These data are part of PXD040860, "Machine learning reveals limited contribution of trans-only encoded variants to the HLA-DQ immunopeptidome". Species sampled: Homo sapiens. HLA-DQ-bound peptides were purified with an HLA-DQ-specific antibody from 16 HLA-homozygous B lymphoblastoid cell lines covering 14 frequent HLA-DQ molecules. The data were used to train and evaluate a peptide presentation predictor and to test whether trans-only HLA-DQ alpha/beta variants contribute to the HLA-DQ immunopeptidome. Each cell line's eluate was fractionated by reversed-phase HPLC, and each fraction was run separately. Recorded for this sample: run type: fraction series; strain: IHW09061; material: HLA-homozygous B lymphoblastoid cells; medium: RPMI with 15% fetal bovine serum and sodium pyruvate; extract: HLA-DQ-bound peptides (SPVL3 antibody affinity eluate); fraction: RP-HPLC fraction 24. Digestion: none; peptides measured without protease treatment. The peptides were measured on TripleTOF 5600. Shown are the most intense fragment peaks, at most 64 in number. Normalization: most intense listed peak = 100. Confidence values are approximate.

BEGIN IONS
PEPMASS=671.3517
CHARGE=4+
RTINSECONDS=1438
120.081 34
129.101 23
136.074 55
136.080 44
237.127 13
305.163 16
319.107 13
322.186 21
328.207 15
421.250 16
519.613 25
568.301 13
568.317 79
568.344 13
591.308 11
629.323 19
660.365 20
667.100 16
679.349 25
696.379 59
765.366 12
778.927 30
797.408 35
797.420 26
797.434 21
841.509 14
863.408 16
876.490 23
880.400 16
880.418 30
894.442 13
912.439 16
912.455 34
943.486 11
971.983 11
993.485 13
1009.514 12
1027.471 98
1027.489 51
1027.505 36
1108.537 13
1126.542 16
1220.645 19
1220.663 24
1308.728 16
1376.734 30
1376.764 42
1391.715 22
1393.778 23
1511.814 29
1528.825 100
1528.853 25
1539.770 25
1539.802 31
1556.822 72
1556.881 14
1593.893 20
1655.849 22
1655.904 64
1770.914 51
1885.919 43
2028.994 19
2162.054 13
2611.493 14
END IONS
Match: RPGRGEPRFIAVGYVDDTQFVRF
Chance of being right: 0.90
PTMs: none | Chemical formula: C122H184N36O33 | Taxon: Homo sapiens | Observed mass: 2681.378 Da | Order taken from the database: R1-G13, R22-F23
Identified fragments: immonium F at 120.081, immonium Y at 136.074, y2-NH3 at 305.163, y2 at 322.186, y3 at 421.250, b14 3+ at 519.613, y4 at 568.317, b17 3+ at 629.323, b12-NH3 2+ at 660.365, prec-NH3 4+ at 667.100, y5-NH3 at 679.349, y5 at 696.379, b14 2+ at 778.927, y6 at 797.434, y15-NH3 2+ at 880.418, y7-H2O at 894.442, y7 at 912.455, b17 2+ at 943.486, y8 at 1027.489, y9-H2O at 1108.537, y9 at 1126.542, b11-NH3 at 1220.663, b13-NH3 at 1376.764, b13 at 1393.778, b14-NH3 at 1539.802, b14 at 1556.822, b15 at 1655.904, b16 at 1770.914